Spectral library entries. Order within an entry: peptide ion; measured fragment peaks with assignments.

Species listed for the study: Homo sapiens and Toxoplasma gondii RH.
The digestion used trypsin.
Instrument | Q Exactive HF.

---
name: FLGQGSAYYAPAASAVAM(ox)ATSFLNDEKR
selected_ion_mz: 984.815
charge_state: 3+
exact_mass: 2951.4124
mz_array: [1334.672,1398.672,1180.594,1109.560,947.969,1008.511,1263.635,1433.734,1655.807,1327.638,1830.931,915.969,1894.923,1497.735,1058.496,921.480,1591.811,1504.768,774.411,1065.016,1040.484,661.327,1662.853,1568.785,938.960,1726.828,951.489,987.453,1163.573,1146.547,568.315,327.151,432.257,497.274,233.165,1380.636,309.156,1115.045,969.444,1033.518,380.194,795.377,261.160,863.918,786.383,1254.083,398.203,779.357,644.306,614.293,828.412,649.312,699.834,806.384,1092.529,240.135,894.428,632.305,824.396,613.285,731.362,719.346,715.343,299.156,974.476,664.316,1033.011,749.365,547.289,590.292,907.459,708.323,303.215,555.261,667.837,120.081,446.242,529.256,639.333,490.195,683.822,479.259,335.209,572.276,1023.466,578.273,527.258,451.233,538.233,543.251,469.231,763.315,991.493,311.174,651.339,876.435,781.327,789.363,727.311,318.176]
intensity_array: [100,87,84,76,74,55,53,39,38,37,37,37,36,34,28,24,23,20,19,19,18,17,15,15,15,11,11,8,8,7,7,7,7,7,7,7,6,6,6,6,5,5,5,5,5,5,5,5,5,5,5,4,4,4,4,4,4,4,4,3,3,3,3,3,3,3,3,3,3,3,3,3,3,3,2,2,2,2,2,2,2,2,2,2,2,2,2,2,2,2,2,2,2,2,2,2,2,2,2,2]
assignment: ["y12-CH4SO","y12","y10","y9","y18++","y8","y11-CH4SO","y13-CH4SO","y15","y11","y18-CH4SO","y18-CH4SO++","y18","y13","b10","y7","y15-CH4SO","y14-CH4SO","y6","y20++","b10-H2O","b7","y16-CH4SO","y14","y18-H2O++","y16",null,"b9","y10-NH3","y21++",null,null,"y3","int. PAASAV","a2","y12-H2O",null,null,"b9-H2O",null,null,null,"b2","y16++",null,"y24++","int. PAASA",null,"b7-NH3",null,"y15++",null,"y12++","b8-H2O","y9-NH3","int. APA",null,null,"b8",null,null,null,null,null,"y19-H2O++","y11++",null,"y13++","y4","b6",null,null,"y2",null,"y12-CH4SO++","immonium F","b4",null,null,null,null,null,null,"b6-H2O",null,null,null,null,null,null,null,null,"y8-NH3","int. APAA",null,null,null,null,null,"b3"]
Chance of being right: 0.99